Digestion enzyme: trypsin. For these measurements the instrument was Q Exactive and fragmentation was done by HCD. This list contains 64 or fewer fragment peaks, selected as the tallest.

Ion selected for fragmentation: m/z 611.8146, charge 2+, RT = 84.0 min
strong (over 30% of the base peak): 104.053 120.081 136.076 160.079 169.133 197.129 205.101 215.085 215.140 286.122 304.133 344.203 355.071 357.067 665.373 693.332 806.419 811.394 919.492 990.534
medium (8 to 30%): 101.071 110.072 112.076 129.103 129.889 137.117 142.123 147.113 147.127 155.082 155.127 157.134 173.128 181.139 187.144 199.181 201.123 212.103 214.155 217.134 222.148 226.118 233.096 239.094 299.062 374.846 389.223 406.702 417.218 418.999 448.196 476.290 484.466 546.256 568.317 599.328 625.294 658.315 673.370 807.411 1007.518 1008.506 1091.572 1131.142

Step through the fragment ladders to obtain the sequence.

Precursor m/z 611.8146, charge 2+, neutral mass 1221.615 Da.

The y series goes from the C-terminus, and its starting value is water plus a proton (19.018):
y1 181.139: +162.121 = R(+6.02)
y2 344.203: +163.064 = Y
y4 546.256: +202.053 = a gap that could be D + S
y5 693.332: +147.076 = F
y6 806.419: +113.087 = L/I
y7 919.492: +113.073 = L/I
y8 990.534: +71.042 = A
What remains between the final y ion and the whole peptide (MH+)? 232.09 = a gap that could be M + T

b series, read from the N-terminus, starting from a proton (1.007):
b2 233.096: +232.089 = a gap that could be M + T
b3 304.133: +71.037 = A
b4 417.218: +113.085 = L/I

Result: {232.089}ALLF{202.053}YR(+6), incomplete where a mass is shown. Any L could be I.

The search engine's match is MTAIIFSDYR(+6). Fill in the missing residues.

The gap of 232.089 is MT, calculated 232.088.
The gap of 202.053 is SD, calculated 202.059.
The peptide's calculated mass is 1221.616 Da.

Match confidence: 0.99
Peak annotations:
104.053,imm M
120.081,imm F
136.076,imm Y
181.139,y1
205.101,a2
215.085,b2-H2O
233.096,b2
286.122,b3-H2O
304.133,b3
344.203,y2
389.223,a4
417.218,b4
546.256,y4
693.332,y5
806.419,y6
919.492,y7
990.534,y8